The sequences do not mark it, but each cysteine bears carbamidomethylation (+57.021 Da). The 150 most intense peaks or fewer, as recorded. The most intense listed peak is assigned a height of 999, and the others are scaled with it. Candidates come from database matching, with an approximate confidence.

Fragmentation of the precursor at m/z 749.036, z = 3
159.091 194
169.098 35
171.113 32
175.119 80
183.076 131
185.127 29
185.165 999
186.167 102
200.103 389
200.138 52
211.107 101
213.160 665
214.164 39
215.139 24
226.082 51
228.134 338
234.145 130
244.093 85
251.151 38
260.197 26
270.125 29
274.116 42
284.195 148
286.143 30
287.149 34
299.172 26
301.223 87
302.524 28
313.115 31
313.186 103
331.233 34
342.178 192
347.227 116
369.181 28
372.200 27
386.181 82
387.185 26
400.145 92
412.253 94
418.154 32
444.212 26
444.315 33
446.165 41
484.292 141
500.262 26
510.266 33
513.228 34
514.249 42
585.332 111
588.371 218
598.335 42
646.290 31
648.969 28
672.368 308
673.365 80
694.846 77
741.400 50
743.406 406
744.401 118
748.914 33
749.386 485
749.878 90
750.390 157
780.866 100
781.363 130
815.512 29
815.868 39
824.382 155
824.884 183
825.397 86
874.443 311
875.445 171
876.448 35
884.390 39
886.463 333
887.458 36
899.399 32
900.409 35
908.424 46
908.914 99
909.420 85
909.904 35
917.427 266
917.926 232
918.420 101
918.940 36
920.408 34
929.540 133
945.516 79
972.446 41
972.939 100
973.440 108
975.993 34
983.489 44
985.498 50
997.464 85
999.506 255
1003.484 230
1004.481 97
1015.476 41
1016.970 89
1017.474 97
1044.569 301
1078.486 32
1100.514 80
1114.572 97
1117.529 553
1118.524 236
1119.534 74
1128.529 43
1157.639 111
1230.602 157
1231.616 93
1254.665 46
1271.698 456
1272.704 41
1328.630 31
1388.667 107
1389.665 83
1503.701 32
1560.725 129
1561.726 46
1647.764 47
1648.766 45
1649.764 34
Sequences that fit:
#1 VIAQWSGDGTINEMASTHLSK (99%)
Formula: C96H153N27O33S | Intensity explained: 66% | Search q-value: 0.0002 | Protein match: Nitrogenase protein alpha chain (nifD, Q0RAV5) | Neutral mass: 2244.086 Da
Matched peaks: a2 = 185.165, b2 = 213.160, y10 = 1117.529, y7 = 743.406, internal-AQ = 200.103, internal-IN = 228.134, y8 = 874.443, y6 = 672.368, y17++ = 917.427, y10 M+1 = 1118.524, y17++ M+1 = 917.926, y9 = 1003.484, Imm-W = 159.091, y16++ M+1 = 824.884, y8 M+1 = 875.445, y11 = 1230.602, y16++ = 824.382, b3 = 284.195, y4 = 484.292, y2 = 234.145, y15++ M+1 = 781.363, y15 = 1560.725, y3 = 347.227, y5 = 585.332, y18-NH3++ M+1 = 973.440, y13 = 1388.667, internal-IAQ = 313.186, a2 M+1 = 186.167, y17++ M+2 = 918.420, y18-NH3++ = 972.939, y15++ = 780.866, y17-NH3++ = 908.914, y9 M+1 = 1004.481, y19++ M+1 = 1017.474, b4 = 412.253, y11 M+1 = 1231.616, y19++ = 1016.970, internal-NE = 244.093, b10-H2O = 997.464, y17-NH3++ M+1 = 909.420, y13 M+1 = 1389.665, internal-AQW = 386.181, y10-NH3 = 1100.514, y6 M+1 = 673.365, y13++ = 694.846, y10 M+2 = 1119.534, internal-IN-CO = 200.138, internal-NE-H2O = 226.082, y16 = 1647.764, y17-H2O++ = 908.424, y15 M+1 = 1561.726, y16 M+1 = 1648.766, b5 = 598.335, internal-WS = 274.116, b10 = 1015.476, internal-WSGD = 446.165, y18-H2O++ = 972.446, y16-NH3++ = 815.868, b2 M+1 = 214.164, internal-HL = 251.151, y8 M+2 = 876.448, y16 M+2 = 1649.764, y14 = 1503.701, internal-IA = 185.127, y7++ = 372.200, internal-DGTI = 387.185, internal-TI = 215.139

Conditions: The sample analysed here came from Frankia alni. Experimental condition: strain: ACN14a. Enzyme used for proteolysis: trypsin. Note that the instrument was Q Exactive HF.